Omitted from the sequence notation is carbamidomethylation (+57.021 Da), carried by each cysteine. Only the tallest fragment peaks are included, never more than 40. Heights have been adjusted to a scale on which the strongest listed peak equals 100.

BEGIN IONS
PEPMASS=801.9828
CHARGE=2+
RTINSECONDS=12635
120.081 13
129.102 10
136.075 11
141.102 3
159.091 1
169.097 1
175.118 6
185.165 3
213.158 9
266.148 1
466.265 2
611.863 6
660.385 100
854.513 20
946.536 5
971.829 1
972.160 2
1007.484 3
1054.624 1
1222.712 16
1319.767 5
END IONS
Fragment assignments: y(1) +R = 175.118 | y(8) = 854.513 | y(10) +SL = 1054.624 | y(12) +PA = 1222.712 | y(12)++ = 611.863 | y(13) +P = 1319.767 | y(13)++ = 660.385 | b(2) +VL = 213.158 | a(2) = 185.165 | internal AP-CO = 141.102 | internal AP = 169.097 | internal APP = 266.148 | internal PPASL = 466.265
Assignment: VLAPPASLPALVEAVR - probable
Modifications: none; Formula: C74H127N19O20; Precursor error: +0.4 ppm; Intensity explained: 79%; Protein: P-type Cu(+) transporter (cadA-II, Q88QA8)

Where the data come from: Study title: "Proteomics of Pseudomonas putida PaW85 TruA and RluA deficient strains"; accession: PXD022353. The sample is from Pseudomonas putida KT2440. Sample details: strain: PaW85 (KT2440 isogenic); material: whole cells; genotype: wild type; medium: M9 glucose + casamino acids; time: mid-log phase. The protease here was trypsin. Measured on LTQ Orbitrap XL.